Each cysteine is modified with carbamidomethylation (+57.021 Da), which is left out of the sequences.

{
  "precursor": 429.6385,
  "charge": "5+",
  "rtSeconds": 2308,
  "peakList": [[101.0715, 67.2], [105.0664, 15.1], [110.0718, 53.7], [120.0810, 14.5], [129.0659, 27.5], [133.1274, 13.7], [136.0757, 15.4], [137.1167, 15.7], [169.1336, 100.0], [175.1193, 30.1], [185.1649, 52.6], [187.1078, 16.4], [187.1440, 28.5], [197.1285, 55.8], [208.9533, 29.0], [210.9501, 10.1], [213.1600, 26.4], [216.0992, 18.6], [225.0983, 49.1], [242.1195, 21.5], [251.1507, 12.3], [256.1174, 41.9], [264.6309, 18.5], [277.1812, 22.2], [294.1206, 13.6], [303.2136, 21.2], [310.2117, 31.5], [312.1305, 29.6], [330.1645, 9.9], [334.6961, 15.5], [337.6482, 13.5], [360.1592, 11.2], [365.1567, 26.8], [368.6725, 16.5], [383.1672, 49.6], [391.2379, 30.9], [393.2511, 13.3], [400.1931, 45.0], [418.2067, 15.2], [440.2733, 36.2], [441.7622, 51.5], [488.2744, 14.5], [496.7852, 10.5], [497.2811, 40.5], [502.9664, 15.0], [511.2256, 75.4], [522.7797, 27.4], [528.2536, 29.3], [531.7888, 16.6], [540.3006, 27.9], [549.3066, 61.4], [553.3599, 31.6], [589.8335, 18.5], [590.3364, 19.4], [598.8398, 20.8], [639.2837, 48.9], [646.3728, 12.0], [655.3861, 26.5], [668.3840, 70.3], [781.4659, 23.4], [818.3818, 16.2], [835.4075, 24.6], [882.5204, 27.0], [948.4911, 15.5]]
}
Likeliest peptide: SHSAQQPVLVSQTLDIHKR
Confidence in the match: 99%
Theoretical neutral mass: 2143.1498 Da
Backbone bonds with an ion: 16 of 18
Protein's organism: Homo sapiens
Neutral mass: 2143.156 Da
Interpreted peaks: imm. Q (101.07), imm. H (110.07), int. PV-CO (169.13), y1 (175.12), int. VL-CO (185.16), int. VS (187.11), int. PV (197.13), int. VL (213.16), int. SQ (216.10), b2 (225.10), int. IH (251.15), b5++ (256.12), y4++ (277.18), b3-H2O (294.12), y2 (303.21), int. PVL (310.21), b3 (312.13), int. TLD (330.16), y5++ (334.70), b7-NH3++ (360.16), b4-H2O (365.16), b7++ (368.67), b4 (383.17), y6++ (391.24), b8++ (418.21), y3 (440.27), y7++ (441.76), y8-H2O++ (496.79), y8-NH3++ (497.28), b5 (511.23), y9-H2O++ (540.30), y9++ (549.31), y4 (553.36), y10-H2O++ (589.83), y10-H2O++ isotope (590.34), y10++ (598.84), b6 (639.28), y11-H2O++ (646.37), y11++ (655.39), y5 (668.38), y6 (781.47), b8-NH3 (818.38), b8 (835.41), y7 (882.52), b9 (948.49)

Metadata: Origin (species): Homo sapiens. Sample details: extract: whole proteome; method: triplex SILAC (light/medium/heavy), basic reversed-phase fractionation, Q Exactive; silac mix: light DMSO, medium lenalidomide 1 uM, heavy lenalidomide 10 uM; fraction: 08. Digestion of the proteins employed trypsin. Fragment ions were generated by HCD.